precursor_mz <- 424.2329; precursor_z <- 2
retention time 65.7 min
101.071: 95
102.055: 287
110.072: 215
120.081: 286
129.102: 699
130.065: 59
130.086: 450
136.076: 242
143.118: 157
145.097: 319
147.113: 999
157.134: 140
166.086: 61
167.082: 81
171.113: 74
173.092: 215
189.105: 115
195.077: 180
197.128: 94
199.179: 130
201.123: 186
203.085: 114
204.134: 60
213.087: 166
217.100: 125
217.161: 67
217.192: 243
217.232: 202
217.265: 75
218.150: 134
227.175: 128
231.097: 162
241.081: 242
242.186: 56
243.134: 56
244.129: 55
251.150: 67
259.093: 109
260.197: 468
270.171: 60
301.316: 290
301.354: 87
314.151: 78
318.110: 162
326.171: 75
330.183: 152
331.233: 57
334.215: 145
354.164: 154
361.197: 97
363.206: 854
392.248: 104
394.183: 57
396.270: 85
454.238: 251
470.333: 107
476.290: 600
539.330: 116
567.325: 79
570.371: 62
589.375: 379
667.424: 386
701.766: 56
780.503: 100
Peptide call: EELLCLK, 0.70; or EELICLK, 0.30
Leucine and isoleucine cannot be told apart here.
Labelled peaks (best match): {"147.113": "y1", "260.197": "y2", "363.206": "y3", "476.290": "y4", "589.375": "y5", "259.093": "b2", "129.102": "y1-H2O", "130.086": "y1-NH3", "242.186": "y2-H2O", "241.081": "b2-H2O", "354.164": "b3-H2O", "102.055": "a1", "231.097": "a2", "330.183": "int LLC"}

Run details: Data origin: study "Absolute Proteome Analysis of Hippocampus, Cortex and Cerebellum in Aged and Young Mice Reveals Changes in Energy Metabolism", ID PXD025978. Sample organism: Mus musculus. The proteins were cleaved with trypsin. Which instrument and fragmentation? Q Exactive HF and HCD.